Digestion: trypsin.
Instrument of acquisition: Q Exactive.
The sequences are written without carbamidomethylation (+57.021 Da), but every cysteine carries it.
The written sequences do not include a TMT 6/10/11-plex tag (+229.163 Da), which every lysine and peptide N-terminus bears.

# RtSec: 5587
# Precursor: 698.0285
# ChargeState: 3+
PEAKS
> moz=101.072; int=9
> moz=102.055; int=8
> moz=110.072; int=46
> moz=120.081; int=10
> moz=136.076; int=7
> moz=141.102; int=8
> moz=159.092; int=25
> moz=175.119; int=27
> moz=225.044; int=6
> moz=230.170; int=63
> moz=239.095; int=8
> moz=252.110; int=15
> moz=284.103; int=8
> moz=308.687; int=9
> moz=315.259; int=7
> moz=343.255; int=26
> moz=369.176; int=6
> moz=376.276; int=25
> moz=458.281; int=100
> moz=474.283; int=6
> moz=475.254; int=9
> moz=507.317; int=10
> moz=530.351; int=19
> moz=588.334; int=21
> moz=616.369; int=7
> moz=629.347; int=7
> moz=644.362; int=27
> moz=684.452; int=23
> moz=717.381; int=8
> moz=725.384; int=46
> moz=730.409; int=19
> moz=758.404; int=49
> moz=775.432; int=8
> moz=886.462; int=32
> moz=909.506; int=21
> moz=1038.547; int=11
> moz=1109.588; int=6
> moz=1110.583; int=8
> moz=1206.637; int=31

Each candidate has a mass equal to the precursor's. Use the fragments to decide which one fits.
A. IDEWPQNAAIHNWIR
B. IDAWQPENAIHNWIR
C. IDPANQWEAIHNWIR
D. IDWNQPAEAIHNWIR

Option D.

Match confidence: 90%
Peak identities:
| m/z | ion |
|---|---|
| 101.072 | immonium Q |
| 102.055 | immonium E |
| 110.072 | immonium H |
| 159.092 | immonium W |
| 175.119 | y1 |
| 230.170 | intact tag |
| 252.110 | int(HN) |
| 315.259 | a1 |
| 343.255 | b1 |
| 369.176 | int(PAEA) |
| 458.281 | b2 |
| 474.283 | y3 |
| 616.369 | a3 |
| 644.362 | b3 |
| 725.384 | y5 |
| 730.409 | a4 |
| 758.404 | b4 |
| 886.462 | b5 |
| 909.506 | y7 |
| 1038.547 | y8 |
| 1109.588 | y9 |
| 1110.583 | y9 isotope |
| 1206.637 | y10 |